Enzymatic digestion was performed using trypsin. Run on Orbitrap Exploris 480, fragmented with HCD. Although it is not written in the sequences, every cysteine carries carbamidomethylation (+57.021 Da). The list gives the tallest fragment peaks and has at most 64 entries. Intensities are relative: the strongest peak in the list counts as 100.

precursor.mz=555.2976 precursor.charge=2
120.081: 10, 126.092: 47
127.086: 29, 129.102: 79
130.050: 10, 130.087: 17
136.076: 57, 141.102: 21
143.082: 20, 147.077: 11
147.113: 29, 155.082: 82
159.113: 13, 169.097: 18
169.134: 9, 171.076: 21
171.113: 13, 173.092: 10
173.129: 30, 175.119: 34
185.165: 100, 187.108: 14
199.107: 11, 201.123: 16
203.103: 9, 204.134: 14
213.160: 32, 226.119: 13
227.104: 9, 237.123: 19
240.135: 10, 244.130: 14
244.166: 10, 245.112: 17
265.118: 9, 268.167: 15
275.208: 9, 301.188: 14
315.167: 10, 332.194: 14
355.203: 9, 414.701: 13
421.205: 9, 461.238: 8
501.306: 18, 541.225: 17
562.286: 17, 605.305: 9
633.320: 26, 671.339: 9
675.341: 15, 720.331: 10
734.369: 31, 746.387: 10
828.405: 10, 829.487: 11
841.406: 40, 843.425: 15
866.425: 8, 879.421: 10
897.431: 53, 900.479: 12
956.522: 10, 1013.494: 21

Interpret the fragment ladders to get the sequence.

Converting the precursor at m/z 555.2976 (2+) to neutral mass gives 1108.581 Da.

Reading the y ions from the C-terminus, with water plus a proton (19.018) as the start:
y1 147.113: +128.095 = K
y2 204.134: +57.021 = G
y3 332.194: +128.060 = Q
y4 461.238: +129.044 = E
y5 562.286: +101.048 = T
y6 633.320: +71.034 = A
y7 734.369: +101.049 = T
y8 897.431: +163.062 = Y
The gap from the last y ion to the whole peptide (MH+) is 212.16, which corresponds to a gap that may be L/I + V (this step gives no order)

That gives <gap 212.16>YTATEQGK; these steps do not settle the rest.

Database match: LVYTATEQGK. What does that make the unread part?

212.16: LV, 212.152 by calculation
Its calculated mass is 1108.576 Da, and the precursor gives 1108.581.

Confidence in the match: very high
Annotated peaks: a2+ at 185.17 | y1-H2O+ at 129.10 | immonium Y at 136.08 | y8+ at 897.43 | b2+ at 213.16 | y7+ at 734.37 | y1+ at 147.11 | y6+ at 633.32 | y1-NH3+ at 130.09 | y5+ at 562.29 | y3+ at 332.19 | y2-NH3+ at 187.11 | y2+ at 204.13 | y3-NH3+ at 315.17 | y8-H2O+ at 879.42 | y4+ at 461.24